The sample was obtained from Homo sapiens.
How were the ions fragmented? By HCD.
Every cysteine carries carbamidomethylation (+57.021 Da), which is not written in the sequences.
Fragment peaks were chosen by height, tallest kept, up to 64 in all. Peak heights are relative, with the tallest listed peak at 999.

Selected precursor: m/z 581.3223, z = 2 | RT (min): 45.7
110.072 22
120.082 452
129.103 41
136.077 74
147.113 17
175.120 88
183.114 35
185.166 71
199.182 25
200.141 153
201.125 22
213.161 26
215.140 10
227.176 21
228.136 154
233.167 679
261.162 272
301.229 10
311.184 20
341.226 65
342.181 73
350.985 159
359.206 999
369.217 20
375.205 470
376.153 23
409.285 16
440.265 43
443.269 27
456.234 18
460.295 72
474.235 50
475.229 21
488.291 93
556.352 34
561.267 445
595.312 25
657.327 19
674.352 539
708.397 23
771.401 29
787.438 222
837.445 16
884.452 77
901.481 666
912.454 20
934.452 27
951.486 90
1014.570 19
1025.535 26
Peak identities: 175.120 [y1 +R], 359.206 [y3 +PS], 474.235 [y4 +D], 561.267 [y5 +S], 674.352 [y6 +I], 787.438 [y7 +L], 901.481 [y8 +N], 1014.570 [y9 +I], 261.162 [b2 +FI], 375.205 [b3 +N], 488.291 [b4 +L], 342.181 [y3-NH3], 657.327 [y6-NH3], 884.452 [y8-NH3], 233.167 [a2], 460.295 [a4], 183.114 [internal IS-H2O], 199.182 [internal LI-CO], 200.141 [internal IN-CO], 201.125 [internal IS], 227.176 [internal LI], 228.136 [internal IN], 120.082 [imm(F)]
Interpretation: FINLISDPSR
Confidence in the match: 99%
Formula: C52H84N14O16
Bond coverage: 8 of 9
From protein: Serine/threonine-protein phosphatase 4 regulatory subunit 1 (PPP4R1, Q8TF05)
Protein positions: 296-305
Neutral mass: 1160.630 Da